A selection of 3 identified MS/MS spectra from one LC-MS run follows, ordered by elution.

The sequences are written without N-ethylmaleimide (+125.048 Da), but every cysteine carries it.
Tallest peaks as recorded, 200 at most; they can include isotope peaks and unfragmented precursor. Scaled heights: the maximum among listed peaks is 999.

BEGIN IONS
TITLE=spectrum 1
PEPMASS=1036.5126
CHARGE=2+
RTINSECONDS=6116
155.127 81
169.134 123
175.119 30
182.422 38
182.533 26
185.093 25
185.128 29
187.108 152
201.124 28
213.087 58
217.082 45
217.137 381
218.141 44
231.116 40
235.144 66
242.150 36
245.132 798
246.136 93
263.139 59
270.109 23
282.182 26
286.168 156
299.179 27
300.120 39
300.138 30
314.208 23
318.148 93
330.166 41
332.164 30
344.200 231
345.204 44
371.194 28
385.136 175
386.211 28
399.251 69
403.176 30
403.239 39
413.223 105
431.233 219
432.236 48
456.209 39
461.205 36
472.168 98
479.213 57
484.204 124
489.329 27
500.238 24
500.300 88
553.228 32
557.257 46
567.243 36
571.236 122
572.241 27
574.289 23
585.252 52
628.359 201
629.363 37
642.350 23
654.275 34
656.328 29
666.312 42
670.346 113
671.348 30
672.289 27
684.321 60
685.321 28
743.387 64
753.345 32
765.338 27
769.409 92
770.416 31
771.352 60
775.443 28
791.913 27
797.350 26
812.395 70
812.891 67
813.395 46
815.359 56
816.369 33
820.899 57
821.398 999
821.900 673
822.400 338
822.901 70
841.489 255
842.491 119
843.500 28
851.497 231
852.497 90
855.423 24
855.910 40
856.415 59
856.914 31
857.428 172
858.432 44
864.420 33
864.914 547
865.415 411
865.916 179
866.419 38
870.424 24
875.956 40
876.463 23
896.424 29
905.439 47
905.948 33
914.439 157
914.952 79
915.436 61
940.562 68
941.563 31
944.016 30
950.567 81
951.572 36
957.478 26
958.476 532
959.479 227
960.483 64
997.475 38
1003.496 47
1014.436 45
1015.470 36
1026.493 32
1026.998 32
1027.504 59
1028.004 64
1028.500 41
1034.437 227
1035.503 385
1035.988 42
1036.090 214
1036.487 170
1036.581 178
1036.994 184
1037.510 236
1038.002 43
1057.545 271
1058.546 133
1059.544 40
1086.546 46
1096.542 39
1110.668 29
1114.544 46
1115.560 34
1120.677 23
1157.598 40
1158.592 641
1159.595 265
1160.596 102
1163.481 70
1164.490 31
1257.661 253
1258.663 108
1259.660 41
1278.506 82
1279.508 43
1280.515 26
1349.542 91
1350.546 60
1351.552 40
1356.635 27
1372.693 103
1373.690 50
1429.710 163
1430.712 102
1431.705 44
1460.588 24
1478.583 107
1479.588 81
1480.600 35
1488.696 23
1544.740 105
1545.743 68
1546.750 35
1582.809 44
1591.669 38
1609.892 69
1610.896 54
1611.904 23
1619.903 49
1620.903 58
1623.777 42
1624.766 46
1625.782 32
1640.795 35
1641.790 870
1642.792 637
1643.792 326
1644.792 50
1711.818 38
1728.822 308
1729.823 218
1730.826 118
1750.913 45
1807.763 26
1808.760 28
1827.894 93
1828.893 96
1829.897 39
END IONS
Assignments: 155.127 -> y1 +K[Label:13C(6)15N(2)]; 286.168 -> y2 +M; 399.251 -> y3 +I; 500.300 -> y4 +T; 628.359 -> y6 +GA; 743.387 -> y7 +D; 857.428 -> y8 +N; 958.476 -> y9 +T; 1057.545 -> y10 +V; 1158.592 -> y11 +T; 1257.661 -> y12 +V; 1372.693 -> y13 +D; 1429.710 -> y14 +G; 1544.740 -> y15 +D; 1641.790 -> y16 +P; 821.398 -> y16^2; 1728.822 -> y17 +S; 864.914 -> y17^2; 1827.894 -> y18 +V; 245.132 -> b2 +IM; 344.200 -> b3 +V; 431.233 -> b4 +S; 815.359 -> b8; 1015.470 -> b10 +VT; 1114.544 -> b11 +V; 1623.777 -> y16-18; 1624.766 -> y16-17; 812.395 -> y16-18^2; 855.910 -> y17-18^2; 905.439 -> y18-18^2; 413.223 -> b4-18; 797.350 -> b8-18; 896.424 -> b9-18; 997.475 -> b10-18; 1096.542 -> b11-18; 217.137 -> a2; 403.239 -> a4; 1086.546 -> a11; 1027.504 -> p-18^2; 185.093 -> int SP; 187.108 -> int VS; 201.124 -> int VT; 213.087 -> int PD; 231.116 -> int MV; 270.109 -> int PDG; 300.120 -> int SPD; 300.138 -> int MVS-18; 318.148 -> int MVS; 385.136 -> int PDGD; 484.204 -> int PDGDV; 585.252 -> int PDGDVT; 218.141 -> a2 13C; 246.136 -> b2 13C; 345.204 -> b3 13C; 432.236 -> b4 13C; 629.363 -> y6 13C; 812.891 -> y16-18^2 13C; 813.395 -> y16-18^2 13C2; 816.369 -> b8 13C; 821.900 -> y16^2 13C; 822.400 -> y16^2 13C2; 822.901 -> y16^2 13C3; 856.415 -> y17-18^2 13C; 856.914 -> y17-18^2 13C2; 858.432 -> y8 13C; 865.415 -> y17^2 13C; 865.916 -> y17^2 13C2; 866.419 -> y17^2 13C3; 905.948 -> y18-18^2 13C; 959.479 -> y9 13C; 960.483 -> y9 13C2; 1028.004 -> p-18^2 13C; 1028.500 -> p-18^2 13C2; 1058.546 -> y10 13C; 1059.544 -> y10 13C2; 1159.595 -> y11 13C; 1160.596 -> y11 13C2; 1258.663 -> y12 13C; 1259.660 -> y12 13C2; 1373.690 -> y13 13C; 1430.712 -> y14 13C; 1431.705 -> y14 13C2; 1545.743 -> y15 13C; 1546.750 -> y15 13C2; 1625.782 -> y16-17 13C; 1642.792 -> y16 13C; 1643.792 -> y16 13C2; 1644.792 -> y16 13C3; 1729.823 -> y17 13C; 1730.826 -> y17 13C2; 1828.893 -> y18 13C; 1829.897 -> y18 13C2
Proposed sequence: IMVSPDGDVTVTNDGATIMK[Label:13C(6)15N(2)], 99%
PTMs: a heavy SILAC label on K20; Calculated monoisotopic mass: 2071.0057 Da; Intensity explained: 68%; Backbone bonds with an ion: 17 of 19; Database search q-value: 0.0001; Precursor neutral mass: 2071.011 Da; Stretches of unproven order: I1-M2, G15-A16

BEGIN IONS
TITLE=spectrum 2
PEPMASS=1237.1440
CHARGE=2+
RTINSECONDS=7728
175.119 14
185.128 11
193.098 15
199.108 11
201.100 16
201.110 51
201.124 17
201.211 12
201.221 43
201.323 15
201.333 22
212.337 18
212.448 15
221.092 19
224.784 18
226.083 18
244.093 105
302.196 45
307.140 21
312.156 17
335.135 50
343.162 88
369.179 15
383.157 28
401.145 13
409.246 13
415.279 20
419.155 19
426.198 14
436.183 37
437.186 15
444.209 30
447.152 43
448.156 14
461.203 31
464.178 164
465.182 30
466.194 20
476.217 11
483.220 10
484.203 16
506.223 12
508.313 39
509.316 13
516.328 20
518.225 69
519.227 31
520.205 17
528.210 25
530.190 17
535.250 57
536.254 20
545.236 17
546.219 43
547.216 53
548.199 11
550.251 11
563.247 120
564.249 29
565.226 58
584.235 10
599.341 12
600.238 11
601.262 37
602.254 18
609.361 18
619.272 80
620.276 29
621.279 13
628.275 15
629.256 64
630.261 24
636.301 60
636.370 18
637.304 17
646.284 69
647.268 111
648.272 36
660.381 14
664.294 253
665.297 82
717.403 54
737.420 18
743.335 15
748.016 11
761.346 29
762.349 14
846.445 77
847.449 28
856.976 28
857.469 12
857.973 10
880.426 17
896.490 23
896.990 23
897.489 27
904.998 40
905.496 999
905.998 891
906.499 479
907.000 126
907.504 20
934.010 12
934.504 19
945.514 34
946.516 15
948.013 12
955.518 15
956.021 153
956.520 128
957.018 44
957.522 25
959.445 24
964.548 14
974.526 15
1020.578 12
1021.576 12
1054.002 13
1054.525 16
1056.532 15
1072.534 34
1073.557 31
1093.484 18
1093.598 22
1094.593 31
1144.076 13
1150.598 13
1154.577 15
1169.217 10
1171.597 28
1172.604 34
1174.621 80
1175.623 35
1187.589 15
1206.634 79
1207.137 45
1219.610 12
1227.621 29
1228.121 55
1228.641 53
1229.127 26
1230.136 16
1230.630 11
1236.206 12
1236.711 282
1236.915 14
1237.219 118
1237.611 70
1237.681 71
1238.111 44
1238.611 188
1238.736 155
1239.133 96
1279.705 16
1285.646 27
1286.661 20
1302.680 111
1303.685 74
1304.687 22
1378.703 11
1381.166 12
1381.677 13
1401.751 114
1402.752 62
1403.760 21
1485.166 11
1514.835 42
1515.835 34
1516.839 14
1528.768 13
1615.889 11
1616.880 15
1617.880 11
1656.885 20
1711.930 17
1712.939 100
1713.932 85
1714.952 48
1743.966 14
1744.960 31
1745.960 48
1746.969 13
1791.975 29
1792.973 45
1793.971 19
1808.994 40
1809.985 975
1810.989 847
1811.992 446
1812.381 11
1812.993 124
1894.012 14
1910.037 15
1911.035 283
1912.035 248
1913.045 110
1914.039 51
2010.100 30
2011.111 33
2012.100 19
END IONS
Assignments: 302.196 -> y2 +FK[Label:13C(6)15N(2)]; 415.279 -> y3 +L; 516.328 -> y4 +T; 660.381 -> y6 +GS; 717.403 -> y7 +G; 846.445 -> y8 +E; 945.514 -> y9 +V; 1174.621 -> y11 +TQ; 1302.680 -> y12 +Q; 1401.751 -> y13 +V; 1514.835 -> y14 +L; 1615.889 -> y15 +T; 1712.939 -> y16 +P; 856.976 -> y16^2; 1809.985 -> y17 +P; 905.496 -> y17^2; 1911.035 -> y18 +T; 956.021 -> y18^2; 2010.100 -> y19 +V; 221.092 -> b2 +GY; 335.135 -> b3 +N; 464.178 -> b4 +E; 563.247 -> b5 +V; 664.294 -> b6 +T; 761.346 -> b7 +P; 959.445 -> b9 +PT; 1072.534 -> b10 +L; 1171.597 -> b11 +V; 1528.768 -> b14 +QTQ; 1285.646 -> y12-17; 1791.975 -> y17-18; 1792.973 -> y17-17; 896.490 -> y17-18^2; 1894.012 -> y18-17; 447.152 -> b4-17; 545.236 -> b5-18; 546.219 -> b5-17; 646.284 -> b6-18; 647.268 -> b6-17; 743.335 -> b7-18; 1054.525 -> b10-18; 1154.577 -> b11-17; 193.098 -> a2; 307.140 -> a3; 436.183 -> a4; 535.250 -> a5; 636.301 -> a6; 199.108 -> int TP; 201.124 -> int VT; 226.083 -> int NE-18; 244.093 -> int NE; 343.162 -> int NEV; 409.246 -> int PPTL; 444.209 -> int NEVT; 506.223 -> int YNEV; 508.313 -> int PPTLV; 636.370 -> int PPTLVQ; 437.186 -> a4 13C; 448.156 -> b4-17 13C; 465.182 -> b4 13C; 509.316 -> int PPTLV 13C; 536.254 -> a5 13C; 564.249 -> b5 13C; 637.304 -> a6 13C; 648.272 -> b6-17 13C; 665.297 -> b6 13C; 762.349 -> b7 13C; 847.449 -> y8 13C; 896.990 -> y17-18^2 13C; 897.489 -> y17-18^2 13C2; 905.998 -> y17^2 13C; 906.499 -> y17^2 13C2; 907.000 -> y17^2 13C3; 946.516 -> y9 13C; 956.520 -> y18^2 13C; 957.018 -> y18^2 13C2; 957.522 -> y18^2 13C3; 1172.604 -> b11 13C; 1175.623 -> y11 13C; 1303.685 -> y12 13C; 1304.687 -> y12 13C2; 1402.752 -> y13 13C; 1403.760 -> y13 13C2; 1515.835 -> y14 13C; 1516.839 -> y14 13C2; 1616.880 -> y15 13C; 1617.880 -> y15 13C2; 1713.932 -> y16 13C; 1793.971 -> y17-17 13C; 1810.989 -> y17 13C; 1811.992 -> y17 13C2; 1812.993 -> y17 13C3; 1912.035 -> y18 13C; 1913.045 -> y18 13C2; 1914.039 -> y18 13C3; 2011.111 -> y19 13C; 2012.100 -> y19 13C2
Proposed sequence: GYNEVTPPTLVQTQVEGGSTLFK[Label:13C(6)15N(2)], 99%
PTMs: a heavy SILAC label on K23; Calculated monoisotopic mass: 2472.2628 Da; Intensity explained: 74%; Backbone bonds with an ion: 18 of 22; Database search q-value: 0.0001; Protein match: Asparagine--tRNA ligase, cytoplasmic (AsnRS, Q9V434); Precursor neutral mass: 2472.273 Da; Stretches of unproven order: G1-Y2, T13-Q14, G18-S19, F22-K23

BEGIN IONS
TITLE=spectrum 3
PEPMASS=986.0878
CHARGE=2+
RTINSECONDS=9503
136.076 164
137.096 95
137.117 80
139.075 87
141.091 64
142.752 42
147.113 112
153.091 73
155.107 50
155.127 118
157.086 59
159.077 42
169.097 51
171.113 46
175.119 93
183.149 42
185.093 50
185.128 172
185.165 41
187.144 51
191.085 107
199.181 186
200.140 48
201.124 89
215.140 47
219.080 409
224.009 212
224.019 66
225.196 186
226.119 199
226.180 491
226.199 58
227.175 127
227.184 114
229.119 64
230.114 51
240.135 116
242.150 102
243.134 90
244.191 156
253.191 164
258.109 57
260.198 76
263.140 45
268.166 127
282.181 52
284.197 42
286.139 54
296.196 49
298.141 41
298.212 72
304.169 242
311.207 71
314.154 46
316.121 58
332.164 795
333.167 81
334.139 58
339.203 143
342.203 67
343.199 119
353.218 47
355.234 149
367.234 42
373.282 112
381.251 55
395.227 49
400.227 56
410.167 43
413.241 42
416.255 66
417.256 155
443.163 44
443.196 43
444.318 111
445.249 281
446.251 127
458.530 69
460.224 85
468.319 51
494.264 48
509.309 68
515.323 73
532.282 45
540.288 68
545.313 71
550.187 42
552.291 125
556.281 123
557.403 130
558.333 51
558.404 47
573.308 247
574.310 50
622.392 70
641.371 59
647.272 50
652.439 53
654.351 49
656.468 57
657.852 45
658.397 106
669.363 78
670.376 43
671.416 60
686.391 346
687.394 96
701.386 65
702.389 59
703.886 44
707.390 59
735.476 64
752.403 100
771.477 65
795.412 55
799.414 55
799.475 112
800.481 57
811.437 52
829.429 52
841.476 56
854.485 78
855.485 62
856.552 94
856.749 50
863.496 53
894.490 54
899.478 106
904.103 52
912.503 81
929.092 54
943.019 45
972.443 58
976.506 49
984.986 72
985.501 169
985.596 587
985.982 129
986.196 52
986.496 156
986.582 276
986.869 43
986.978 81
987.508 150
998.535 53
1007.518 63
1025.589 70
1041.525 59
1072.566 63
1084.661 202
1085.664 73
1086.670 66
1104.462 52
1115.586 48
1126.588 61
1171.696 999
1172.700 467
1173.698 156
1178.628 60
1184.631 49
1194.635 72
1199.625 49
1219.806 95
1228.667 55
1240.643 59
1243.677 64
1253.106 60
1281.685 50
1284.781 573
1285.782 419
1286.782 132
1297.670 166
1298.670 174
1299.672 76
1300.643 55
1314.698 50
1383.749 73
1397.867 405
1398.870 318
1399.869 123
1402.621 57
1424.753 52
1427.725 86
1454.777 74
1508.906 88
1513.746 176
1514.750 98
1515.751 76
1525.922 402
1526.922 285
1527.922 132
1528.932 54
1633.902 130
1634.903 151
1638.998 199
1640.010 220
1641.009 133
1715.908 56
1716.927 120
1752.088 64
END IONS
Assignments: 147.113 -> y1 +K; 260.198 -> y2 +I; 373.282 -> y3 +L; 444.318 -> y4 +A; 557.403 -> y5 +L; 656.468 -> y6 +V; 856.552 -> y8 +EA; 1084.661 -> y10 +VE; 1171.696 -> y11 +S; 1284.781 -> y12 +L; 1397.867 -> y13 +L; 1525.922 -> y14 +Q; 1638.998 -> y15 +L; 1752.088 -> y16 +L; 219.080 -> b2 +M[Oxidation]A; 332.164 -> b3 +L; 445.249 -> b4 +L; 573.308 -> b5 +Q; 686.391 -> b6 +L; 799.475 -> b7 +L; 1314.698 -> b12; 1508.906 -> y14-17; 268.166 -> b3-64; 314.154 -> b3-18; 381.251 -> b4-64; 509.309 -> b5-64; 556.281 -> b5-17; 622.392 -> b6-64; 669.363 -> b6-17; 735.476 -> b7-64; 1297.670 -> b12-17; 191.085 -> a2; 304.169 -> a3; 417.256 -> a4; 545.313 -> a5; 658.397 -> a6; 771.477 -> a7; 171.113 -> int AV; 185.128 -> int AL; 199.181 -> int LL-28; 201.124 -> int LS; 227.175 -> int LL; 229.119 -> int VE; 242.150 -> int LQ; 284.197 -> int AVL; 298.212 -> int ALL; 355.234 -> int LLQ; 413.241 -> int EAVL; 468.319 -> int LLQL; 333.167 -> b3 13C; 446.251 -> b4 13C; 558.404 -> y5 13C; 574.310 -> b5 13C; 687.394 -> b6 13C; 800.481 -> b7 13C; 1085.664 -> y10 13C; 1086.670 -> y10 13C2; 1172.700 -> y11 13C; 1173.698 -> y11 13C2; 1285.782 -> y12 13C; 1286.782 -> y12 13C2; 1298.670 -> b12-17 13C; 1299.672 -> b12-17 13C2; 1398.870 -> y13 13C; 1399.869 -> y13 13C2; 1526.922 -> y14 13C; 1527.922 -> y14 13C2; 1528.932 -> y14 13C3; 1640.010 -> y15 13C; 1641.009 -> y15 13C2
Proposed sequence: M[Oxidation]ALLQLLSVEEAVLALIK isolated at M+1, 99%
PTMs: oxidation on M1; Calculated monoisotopic mass: 1969.1533 Da; Intensity explained: 52%; Backbone bonds with an ion: 14 of 17; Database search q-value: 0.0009; Protein match: Hephaestus, isoform Y (heph, A0A0B4K6W9); Precursor neutral mass: 1970.161 Da (M+1 peak); Stretches of unproven order: M1-A2, V9-E10, E11-A12

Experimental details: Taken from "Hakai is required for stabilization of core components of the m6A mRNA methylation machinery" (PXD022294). The sample was obtained from Drosophila melanogaster. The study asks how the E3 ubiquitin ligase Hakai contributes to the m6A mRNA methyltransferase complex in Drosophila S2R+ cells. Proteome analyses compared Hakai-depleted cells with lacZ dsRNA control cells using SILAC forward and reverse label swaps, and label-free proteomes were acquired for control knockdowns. Protein cleavage by trypsin. For these measurements the instrument was Q Exactive Plus and fragmentation was done by HCD.